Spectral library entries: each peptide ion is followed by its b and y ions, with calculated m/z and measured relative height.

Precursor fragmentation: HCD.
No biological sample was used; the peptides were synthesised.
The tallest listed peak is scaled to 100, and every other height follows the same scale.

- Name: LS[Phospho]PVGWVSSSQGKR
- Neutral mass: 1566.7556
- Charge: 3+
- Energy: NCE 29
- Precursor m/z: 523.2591
#m/z (Th)  I  assignment
175.119  16.0  y1
281.090  25.0  b2
288.167  5.0  y5 2+
331.683  7.0  y6 2+
360.235  12.0  y3
375.199  21.0  y7 2+
424.733  18.0  y8 2+
488.294  11.0  y4
517.773  16.0  y9 2+
546.283  96.0  y10 2+
575.326  18.0  y5
595.817  43.0  y11 2+
644.344  70.0  y12 2+
662.358  29.0  y6
749.390  100.0  y7
848.458  45.0  y8
1034.538  10.0  y9
1091.559  28.0  y10
1190.628  3.0  y11

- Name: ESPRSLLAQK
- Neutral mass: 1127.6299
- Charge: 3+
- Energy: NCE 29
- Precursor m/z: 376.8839
#m/z (Th)  I  assignment
147.113  53.9  y1
217.082  3.8  b2
230.150  7.7  y4 2+
275.171  29.5  y2
346.208  100.0  y3
408.259  10.3  y7 2+
456.785  55.1  y8 2+
459.293  76.9  y4
500.301  10.3  y9 2+
572.377  1.3  y5
659.409  3.8  y6
670.352  3.8  b6
854.473  1.3  b8

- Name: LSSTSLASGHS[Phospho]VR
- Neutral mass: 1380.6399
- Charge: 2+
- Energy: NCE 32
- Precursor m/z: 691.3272
#m/z (Th)  I  assignment
175.119  54.0  y1
201.123  52.0  b2
274.187  55.0  y2
288.155  13.0  b3
389.203  12.0  b4
441.186  18.0  y3
476.235  20.0  b5
497.229  16.0  y9 2+
547.753  22.0  y10 2+
578.245  10.0  y4
591.269  32.0  y11 2+
634.785  42.0  y12 2+
635.266  53.0  y5
722.298  83.0  y6
793.335  100.0  y7
906.419  33.0  y8
993.451  51.0  y9
1094.499  15.0  y10
1181.531  14.0  y11
1268.563  15.0  y12

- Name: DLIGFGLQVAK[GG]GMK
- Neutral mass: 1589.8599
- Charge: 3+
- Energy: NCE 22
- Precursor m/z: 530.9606
#m/z (Th)  I  assignment
147.113  2.0  y1
229.118  33.0  b2
335.175  3.0  y3
342.202  8.0  b3
374.213  1.0  y6 2+
399.224  1.0  b4
438.242  2.0  y7 2+
523.295  8.0  y9 2+
577.313  4.0  y4
596.829  10.0  y10 2+
625.340  86.0  y11 2+
648.350  8.0  y5
681.882  100.0  y12 2+
747.418  7.0  y6
875.477  4.0  y7
1045.582  2.0  y9

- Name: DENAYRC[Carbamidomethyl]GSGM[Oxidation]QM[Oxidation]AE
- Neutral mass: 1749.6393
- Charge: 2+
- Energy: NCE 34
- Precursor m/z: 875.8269
#m/z (Th)  I  assignment
148.060  23.0  y1
219.098  37.0  y2
245.077  89.0  b2
359.120  100.0  b3
366.133  63.0  y3
430.157  82.0  b4
494.192  19.0  y4
527.206  3.0  b9 2+
555.717  16.0  b10 2+
593.220  10.0  b5
629.235  38.0  b11 2+
641.227  8.0  y5
661.252  27.0  y11 2+
693.264  24.0  b12 2+
698.248  5.0  y6
749.321  78.0  b6
766.782  25.0  b13 2+
785.280  3.0  y7
842.302  3.0  y8
909.352  21.0  b7
966.373  29.0  b8
1002.333  3.0  y9
1053.405  42.0  b9
1110.427  39.0  b10
1158.434  16.0  y10
1257.462  51.0  b11
1321.497  19.0  y11
1385.521  11.0  b12

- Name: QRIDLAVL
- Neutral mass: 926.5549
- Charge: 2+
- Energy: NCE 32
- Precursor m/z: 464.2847
#m/z (Th)  I  assignment
132.102  24.0  y1
231.170  10.0  y2
257.143  2.0  b4 2+
285.167  1.0  b2
313.685  3.0  b5 2+
349.203  1.0  b6 2+
513.278  20.0  b4
626.362  32.0  b5
697.399  100.0  b6
796.468  26.0  b7

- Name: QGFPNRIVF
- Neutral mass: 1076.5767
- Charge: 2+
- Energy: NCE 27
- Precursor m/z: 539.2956
#m/z (Th)  I  assignment
166.086  51.0  y1
186.087  15.0  b2
265.155  18.0  y2
333.156  39.0  b3
350.680  4.0  b6 2+
373.221  29.0  y6 2+
407.222  16.0  b7 2+
446.756  7.0  y7 2+
456.756  15.0  b8 2+
534.340  2.0  y4
648.383  7.0  y5
700.353  4.0  b6
745.436  100.0  y6
813.437  20.0  b7
892.504  15.0  y7
912.505  14.0  b8
949.525  9.0  y8

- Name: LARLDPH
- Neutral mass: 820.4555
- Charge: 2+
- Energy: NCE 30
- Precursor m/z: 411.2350
#m/z (Th)  I  assignment
156.077  33.0  y1
185.128  1.0  b2
253.130  42.0  y2
341.230  6.0  b3
454.314  2.0  b4
569.341  100.0  b5
666.393  5.0  b6

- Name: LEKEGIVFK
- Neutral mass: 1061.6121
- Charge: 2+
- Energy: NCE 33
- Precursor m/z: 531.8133
#m/z (Th)  I  assignment
147.113  57.0  y1
243.134  33.0  b2
294.181  75.0  y2
371.229  14.0  b3
393.250  26.0  y3
410.750  53.0  y7 2+
475.271  22.0  y8 2+
500.271  12.0  b4
506.334  5.0  y4
557.293  7.0  b5
563.355  47.0  y5
670.377  12.0  b6
692.398  78.0  y6
769.445  13.0  b7
820.493  100.0  y7
916.514  4.0  b8
949.535  32.0  y8

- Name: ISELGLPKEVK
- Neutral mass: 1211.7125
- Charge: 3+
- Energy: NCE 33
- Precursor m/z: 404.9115
#m/z (Th)  I  assignment
147.113  21.0  y1
201.123  9.0  b2
246.181  24.0  y2
300.689  13.0  y5 2+
330.166  7.0  b3
375.224  10.0  y3
385.742  5.0  y7 2+
442.284  21.0  y8 2+
484.277  1.0  b9 2+
500.271  3.0  b5
503.319  7.0  y4
506.806  2.0  y9 2+
550.322  9.0  y10 2+
600.372  100.0  y5
713.456  9.0  y6
770.477  55.0  y7
883.561  31.0  y8